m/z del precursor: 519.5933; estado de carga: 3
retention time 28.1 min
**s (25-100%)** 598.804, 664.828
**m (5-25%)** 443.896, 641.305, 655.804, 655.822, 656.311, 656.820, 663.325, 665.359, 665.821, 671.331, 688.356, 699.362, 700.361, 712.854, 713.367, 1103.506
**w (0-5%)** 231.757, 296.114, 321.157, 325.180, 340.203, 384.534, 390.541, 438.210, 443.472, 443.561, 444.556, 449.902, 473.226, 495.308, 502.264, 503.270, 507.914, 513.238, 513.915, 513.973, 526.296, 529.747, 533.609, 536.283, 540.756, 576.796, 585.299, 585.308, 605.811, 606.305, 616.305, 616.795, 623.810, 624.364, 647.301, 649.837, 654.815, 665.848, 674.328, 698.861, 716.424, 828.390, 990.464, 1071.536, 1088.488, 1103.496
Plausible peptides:
1. DLPKNWDWRNVN (0.99)
PTMs: none
Calculated monoisotopic mass: 1555.7532 Da
Share of listed intensity explained: 47%
Cleavages seen: 7 of 11
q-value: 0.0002
Protein's organism: Mus musculus
Neutral mass: 1555.758 Da
Residues the ladder does not order: D1-L2, N5-D7, W8-R9
Explained peaks: {"y5+": 688.356, "y8+": 1103.506, "y9++": 616.305, "y10++": 664.828, "b9++": 606.305, "b10++": 663.325, "b11++": 712.854, "y5-NH3+": 671.331, "y10-H2O++": 655.822, "y10-NH3++": 656.311, "b10-NH3++": 654.815, "precursor-NH3+++": 513.915, "PKNWD internal": 641.305}

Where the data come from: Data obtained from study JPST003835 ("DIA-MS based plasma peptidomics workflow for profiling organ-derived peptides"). The biological source of the sample is Mus musculus. Conditions of this sample: material: liver; extract: endogenous peptide extract. Take into account that no protease digestion was applied to these peptides. Which instrument? timsTOF HT.